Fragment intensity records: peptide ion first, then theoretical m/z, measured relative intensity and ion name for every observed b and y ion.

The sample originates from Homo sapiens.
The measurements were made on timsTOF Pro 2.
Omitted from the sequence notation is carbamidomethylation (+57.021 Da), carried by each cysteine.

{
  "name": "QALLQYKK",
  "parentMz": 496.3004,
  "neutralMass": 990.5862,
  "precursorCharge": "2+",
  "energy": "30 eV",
  "masses": [275.208, 438.271, 566.330, 679.414, 717.393, 792.498, 863.535],
  "heights": [66.3, 77.3, 100.0, 60.1, 77.9, 12.9, 17.8],
  "annotation": ["y2", "y3", "y4", "y5", "b6", "y6", "y7"]
}

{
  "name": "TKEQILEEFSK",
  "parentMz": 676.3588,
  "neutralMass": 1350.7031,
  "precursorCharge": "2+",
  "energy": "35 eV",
  "masses": [230.150, 234.145, 359.193, 381.213, 487.251, 510.256, 600.335, 639.298, 713.419, 752.383, 842.462, 865.467, 971.504, 993.525, 1118.573, 1122.568, 1205.605],
  "heights": [35.1, 38.2, 26.6, 36.4, 31.3, 35.7, 49.5, 100.0, 40.7, 46.4, 29.5, 77.7, 20.1, 36.4, 28.2, 43.3, 44.8],
  "annotation": ["b2", "y2", "b3", "y3", "b4", "y4", "b5", "y5", "b6", "y6", "b7", "y7", "b8", "y8", "b9", "y9", "b10"]
}

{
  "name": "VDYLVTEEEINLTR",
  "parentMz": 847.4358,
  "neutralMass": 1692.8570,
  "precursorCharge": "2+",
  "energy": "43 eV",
  "masses": [215.103, 378.166, 389.251, 491.250, 503.294, 590.318, 616.378, 691.366, 745.420, 874.463, 1003.505, 1078.494, 1104.553, 1203.622, 1316.706],
  "heights": [44.9, 56.3, 24.7, 100.0, 34.8, 3.2, 48.4, 22.5, 27.9, 43.0, 29.1, 23.7, 40.5, 28.5, 21.2],
  "annotation": ["b2", "b3", "y3", "b4", "y4", "b5", "y5", "b6", "y6", "y7", "y8", "b9", "y9", "y10", "y11"]
}